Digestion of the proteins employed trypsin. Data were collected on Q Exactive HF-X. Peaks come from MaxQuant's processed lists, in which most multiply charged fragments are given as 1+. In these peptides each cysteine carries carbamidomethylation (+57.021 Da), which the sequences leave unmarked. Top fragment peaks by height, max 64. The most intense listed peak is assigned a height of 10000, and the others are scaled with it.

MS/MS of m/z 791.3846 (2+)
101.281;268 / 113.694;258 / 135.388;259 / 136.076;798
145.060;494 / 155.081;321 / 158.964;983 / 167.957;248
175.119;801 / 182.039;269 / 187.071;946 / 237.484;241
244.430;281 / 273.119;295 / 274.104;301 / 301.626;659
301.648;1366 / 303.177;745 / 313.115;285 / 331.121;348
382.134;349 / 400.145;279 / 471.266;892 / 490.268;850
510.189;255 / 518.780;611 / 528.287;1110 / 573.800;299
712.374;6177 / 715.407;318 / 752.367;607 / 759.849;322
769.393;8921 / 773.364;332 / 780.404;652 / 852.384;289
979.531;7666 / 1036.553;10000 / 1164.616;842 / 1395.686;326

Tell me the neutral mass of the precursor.
1580.755 Da, from (m/z − 1.00728) × 2.

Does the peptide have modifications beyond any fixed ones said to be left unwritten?
No modifications to list.

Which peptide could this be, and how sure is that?
GESGSQGPLGPSGPAGAR
Certainty: 99%

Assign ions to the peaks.
- 145.060: int. SG
- 155.081: int. GP
- 175.119: y1+
- 187.071: b2+
- 273.119: int. GSQ
- 274.104: b3+
- 303.177: y3+
- 313.115: b4-H2O+
- 331.121: b4+
- 400.145: b5-H2O+
- 471.266: y5+
- 490.268: y11++
- 518.780: y12++
- 528.287: y6+
- 573.800: y13-H2O++
- 712.374: y8+
- 752.367: y9-NH3+
- 769.393: y9+
- 852.384: b10-H2O+
- 979.531: y11+
- 1036.553: y12+
- 1164.616: y13+
- 1395.686: y16+

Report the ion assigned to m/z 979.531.
Peak m/z 979.531 -> y11+: the last 11 residues (PLGPSGPAGAR), charge 1+.

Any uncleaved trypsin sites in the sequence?
Zero missed sites.

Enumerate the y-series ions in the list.
y1, y3, y5, y6, y8, y9, y11, y12, y13 and y16.

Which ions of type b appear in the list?
b2, b3 and b4.